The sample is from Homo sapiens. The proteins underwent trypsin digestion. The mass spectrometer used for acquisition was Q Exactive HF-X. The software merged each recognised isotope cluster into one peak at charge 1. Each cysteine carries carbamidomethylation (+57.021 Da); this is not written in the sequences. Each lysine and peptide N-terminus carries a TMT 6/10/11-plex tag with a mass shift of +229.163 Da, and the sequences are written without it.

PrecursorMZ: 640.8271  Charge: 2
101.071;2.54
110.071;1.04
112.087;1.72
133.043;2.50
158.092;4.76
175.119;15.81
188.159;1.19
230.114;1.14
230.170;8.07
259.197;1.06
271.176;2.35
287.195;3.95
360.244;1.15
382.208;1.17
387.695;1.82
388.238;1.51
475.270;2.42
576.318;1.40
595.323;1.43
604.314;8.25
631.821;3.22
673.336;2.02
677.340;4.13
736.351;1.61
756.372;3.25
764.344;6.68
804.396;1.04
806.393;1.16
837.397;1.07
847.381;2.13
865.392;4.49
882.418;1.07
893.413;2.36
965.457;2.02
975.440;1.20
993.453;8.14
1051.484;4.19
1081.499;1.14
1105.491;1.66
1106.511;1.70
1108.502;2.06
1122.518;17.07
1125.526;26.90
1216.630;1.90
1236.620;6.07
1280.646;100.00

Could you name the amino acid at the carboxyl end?
R, that is, arginine.

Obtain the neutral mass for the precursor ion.
The calculation (m/z − 1.00728) × 2 returns 1279.640 Da.

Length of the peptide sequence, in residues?
Residues: 9.

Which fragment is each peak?
175.119 (y1) | 677.340 (y5) | 893.413 (y7) | 287.195 (b1) | 388.238 (b2) | 475.270 (b3) | 604.314 (b4) | 764.344 (b5) | 865.392 (b6) | 993.453 (b7) | 158.092 (y1-NH3) | 271.176 (y2-NH3) | 847.381 (b6-H2O) | 975.440 (b7-H2O) | 259.197 (a1) | 360.244 (a2) | 576.318 (a4) | 736.351 (a5) | 837.397 (a6) | 965.457 (a7) | 631.821 (precursor-H2O++) | 1280.646 (precursor) | 101.071 (Q immonium) | 112.087 (R-NH3 immonium) | 133.043 (C(cam) immonium) | 230.170 (intact tag)

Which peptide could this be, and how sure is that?
GTSECTQLR (high)

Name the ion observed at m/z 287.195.
The peak at m/z 287.195 belongs to b1, i.e. the first residue (G), charge 1+.

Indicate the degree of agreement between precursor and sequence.
Calculated m/z: 640.8269; error: +0.2 ppm.

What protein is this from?
AP-4 complex accessory subunit Tepsin (TEPSIN, Q96N21), residues 291 to 299.

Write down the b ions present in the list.
b1, b2, b3, b4, b5, b6 and b7.